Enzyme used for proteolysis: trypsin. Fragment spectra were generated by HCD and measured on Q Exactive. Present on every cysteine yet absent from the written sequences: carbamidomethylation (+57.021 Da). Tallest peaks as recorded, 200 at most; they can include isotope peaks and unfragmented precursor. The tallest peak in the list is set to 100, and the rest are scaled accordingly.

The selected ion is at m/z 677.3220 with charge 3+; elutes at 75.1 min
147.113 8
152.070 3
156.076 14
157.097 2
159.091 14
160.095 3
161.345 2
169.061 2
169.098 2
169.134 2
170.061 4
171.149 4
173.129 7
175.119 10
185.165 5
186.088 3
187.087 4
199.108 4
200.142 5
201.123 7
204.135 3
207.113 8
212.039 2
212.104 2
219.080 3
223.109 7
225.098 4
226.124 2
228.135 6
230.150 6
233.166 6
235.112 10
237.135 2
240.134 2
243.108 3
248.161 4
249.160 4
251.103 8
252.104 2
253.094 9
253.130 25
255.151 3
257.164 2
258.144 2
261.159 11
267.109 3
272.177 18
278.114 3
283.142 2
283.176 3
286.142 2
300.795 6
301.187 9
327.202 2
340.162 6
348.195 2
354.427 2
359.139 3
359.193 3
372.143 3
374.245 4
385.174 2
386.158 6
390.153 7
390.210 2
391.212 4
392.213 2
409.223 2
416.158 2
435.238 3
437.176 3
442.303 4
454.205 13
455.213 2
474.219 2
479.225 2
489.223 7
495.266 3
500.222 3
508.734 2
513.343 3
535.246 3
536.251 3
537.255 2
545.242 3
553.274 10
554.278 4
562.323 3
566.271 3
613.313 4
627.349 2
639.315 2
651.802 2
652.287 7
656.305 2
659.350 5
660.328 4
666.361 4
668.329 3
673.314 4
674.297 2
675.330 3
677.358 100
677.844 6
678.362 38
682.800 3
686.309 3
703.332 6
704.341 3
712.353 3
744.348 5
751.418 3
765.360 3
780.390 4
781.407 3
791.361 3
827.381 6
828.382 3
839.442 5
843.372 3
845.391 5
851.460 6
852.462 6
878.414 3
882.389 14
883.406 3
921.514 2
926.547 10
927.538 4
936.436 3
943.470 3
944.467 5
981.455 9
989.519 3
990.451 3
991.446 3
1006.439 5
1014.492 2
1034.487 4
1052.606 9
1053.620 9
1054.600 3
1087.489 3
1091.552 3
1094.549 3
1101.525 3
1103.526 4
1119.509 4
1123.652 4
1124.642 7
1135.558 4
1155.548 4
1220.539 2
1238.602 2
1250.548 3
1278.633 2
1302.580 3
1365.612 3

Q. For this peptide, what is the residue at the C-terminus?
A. H = histidine.

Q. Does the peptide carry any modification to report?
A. None to report.

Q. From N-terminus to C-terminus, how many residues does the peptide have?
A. The peptide has 17 residues.

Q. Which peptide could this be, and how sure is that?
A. WIHEHPESAYNLVNSPH
How sure: confident

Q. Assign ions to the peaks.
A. 156.08 y1; 253.13 y2; 340.16 y3; 454.21 y4; 553.27 y5; 666.36 y6; 780.39 y7; 943.47 y8; 1014.49 y9; 1101.53 y10; 566.27 b4; 703.33 b5; 508.73 b8^2+; 1087.49 b9; 1250.55 b10; 682.80 b11^2+; 437.18 y4-17; 535.25 b9-18^2+; 674.30 b11-17^2+; 272.18 a2; 327.20 int NLV; 385.17 int PESA; 159.09 W immonium; 160.10 W immonium 13C; 554.28 y5 13C; 704.34 b5 13C